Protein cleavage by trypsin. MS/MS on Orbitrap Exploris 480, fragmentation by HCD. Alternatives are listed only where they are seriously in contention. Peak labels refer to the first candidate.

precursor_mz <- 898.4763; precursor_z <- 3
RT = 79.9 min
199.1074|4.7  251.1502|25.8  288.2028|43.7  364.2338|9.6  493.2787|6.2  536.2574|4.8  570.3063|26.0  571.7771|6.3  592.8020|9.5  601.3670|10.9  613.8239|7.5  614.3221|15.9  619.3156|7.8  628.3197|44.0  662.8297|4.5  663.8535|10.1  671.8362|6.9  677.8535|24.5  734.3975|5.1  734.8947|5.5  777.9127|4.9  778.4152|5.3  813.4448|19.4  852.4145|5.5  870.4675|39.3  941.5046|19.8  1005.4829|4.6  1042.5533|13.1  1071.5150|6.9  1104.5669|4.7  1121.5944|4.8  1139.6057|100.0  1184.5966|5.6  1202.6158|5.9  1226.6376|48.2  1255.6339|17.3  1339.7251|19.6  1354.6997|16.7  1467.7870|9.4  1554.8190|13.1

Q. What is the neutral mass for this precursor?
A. It comes to 2692.407 Da, via (m/z − 1.00728) × 3.

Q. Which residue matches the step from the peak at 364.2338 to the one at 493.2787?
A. That is a gap of 129.0449, so it matches glutamate (E) (residue mass 129.0426).

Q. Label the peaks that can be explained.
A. y(2) +IR = 288.2028, y(5) +VVD = 601.3670, y(7) +PD = 813.4448, y(8) +G = 870.4675, y(9) +A = 941.5046, y(10) +T = 1042.5533, y(11) +P = 1139.6057, y(11)^2+ = 570.3063, y(12) +S = 1226.6376, y(12)^2+ = 613.8239, y(13) +L = 1339.7251, b(2) +LH = 251.1502, b(3) +L = 364.2338, b(4) +E = 493.2787, b(9) = 1071.5150, b(9)^2+ = 536.2574, b(10) +L = 1184.5966, b(10)^2+ = 592.8020, b(11) +A = 1255.6339, b(11)^2+ = 628.3197, b(12) +V = 1354.6997, b(12)^2+ = 677.8535, b(13) +L = 1467.7870, b(13)^2+ = 734.3975, b(14) +S = 1554.8190, b(14)^2+ = 777.9127, y(11)-18 = 1121.5944, b(11)-18^2+ = 619.3156, int. PT = 199.1074, b(13)^2+ M+1 = 734.8947, b(14)^2+ M+1 = 778.4152

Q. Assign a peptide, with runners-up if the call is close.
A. LHLEGKDYDLAVLSPTAGPDVVDIR (confidence 99%)

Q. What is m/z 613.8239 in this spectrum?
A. Assignment for m/z 613.8239: y(12)^2+, i.e. the last 12 residues (SPTAGPDVVDIR), charge 2+.

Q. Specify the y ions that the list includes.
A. y2, y5, y7, y8, y9, y10, y11, y12 and y13.